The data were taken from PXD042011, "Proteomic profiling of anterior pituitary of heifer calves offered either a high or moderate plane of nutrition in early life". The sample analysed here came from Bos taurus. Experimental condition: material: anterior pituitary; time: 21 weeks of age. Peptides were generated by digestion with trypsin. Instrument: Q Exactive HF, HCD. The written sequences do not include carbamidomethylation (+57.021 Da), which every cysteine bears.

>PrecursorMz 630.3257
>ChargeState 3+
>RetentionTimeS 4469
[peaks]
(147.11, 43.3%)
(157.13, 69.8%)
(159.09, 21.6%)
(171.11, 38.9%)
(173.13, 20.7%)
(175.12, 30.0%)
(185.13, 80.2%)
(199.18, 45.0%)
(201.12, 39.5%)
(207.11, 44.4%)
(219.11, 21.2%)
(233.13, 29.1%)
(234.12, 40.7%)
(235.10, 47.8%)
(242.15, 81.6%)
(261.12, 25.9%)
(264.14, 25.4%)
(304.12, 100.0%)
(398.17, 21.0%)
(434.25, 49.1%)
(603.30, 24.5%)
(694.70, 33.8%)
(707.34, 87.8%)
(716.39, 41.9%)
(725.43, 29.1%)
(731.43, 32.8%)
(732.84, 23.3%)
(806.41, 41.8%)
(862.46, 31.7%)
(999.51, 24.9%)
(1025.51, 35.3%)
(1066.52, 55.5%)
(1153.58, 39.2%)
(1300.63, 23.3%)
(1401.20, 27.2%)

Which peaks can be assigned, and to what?
- y1, 147.11
- y3, 434.25
- y6, 707.34
- y7, 806.41
- y9, 1066.52
- y10, 1153.58
- y11, 1300.63
- b2, 185.13
- a2, 157.13
- int YFS, 398.17

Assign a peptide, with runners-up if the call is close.
1. ALIQYFSPYVSADMRK [0.99]